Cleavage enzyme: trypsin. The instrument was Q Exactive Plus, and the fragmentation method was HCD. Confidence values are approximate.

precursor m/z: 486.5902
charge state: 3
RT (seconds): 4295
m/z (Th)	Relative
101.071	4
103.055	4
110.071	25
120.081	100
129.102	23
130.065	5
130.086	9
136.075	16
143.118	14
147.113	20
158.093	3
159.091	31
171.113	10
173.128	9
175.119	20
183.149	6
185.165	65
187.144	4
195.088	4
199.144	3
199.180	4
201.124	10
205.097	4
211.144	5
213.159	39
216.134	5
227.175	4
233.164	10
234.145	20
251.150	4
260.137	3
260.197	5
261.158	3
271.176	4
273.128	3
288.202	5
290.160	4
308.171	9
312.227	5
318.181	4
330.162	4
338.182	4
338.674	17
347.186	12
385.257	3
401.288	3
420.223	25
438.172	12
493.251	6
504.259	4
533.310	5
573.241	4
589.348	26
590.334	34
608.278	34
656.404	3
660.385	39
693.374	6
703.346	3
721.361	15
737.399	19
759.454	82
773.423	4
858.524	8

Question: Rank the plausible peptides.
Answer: {"GLHGQDLFGIWSK": 0.99}

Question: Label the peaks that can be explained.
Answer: 101.071 Imm-Q, 110.071 Imm-H, 120.081 Imm-F, 129.102 y1-H2O+, 130.086 y1-NH3+, 143.118 a2+, 147.113 y1+, 159.091 Imm-W, 171.113 b2+, 195.088 int HG, 205.097 int FG, 216.134 y2-H2O+, 233.164 int LF-CO, 234.145 y2+, 251.150 int LH, 261.158 int LF, 290.160 b3-H2O+, 308.171 b3+, 318.181 int LFG, 347.186 b4-H2O+, 420.223 y3+, 438.172 int HGQD, 493.251 b5+, 504.259 int FGIW, 533.310 y4+, 590.334 y5+, 608.278 b6+, 703.346 b7-H2O+, 721.361 b7+, 737.399 y6+

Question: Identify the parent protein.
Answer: Prostatic acid phosphatase (ACP3, P15309), residues 196 to 208.

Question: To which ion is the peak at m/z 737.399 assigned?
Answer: The identity of the m/z 737.399 peak is y6+: the last 6 residues (FGIWSK), charge 1+.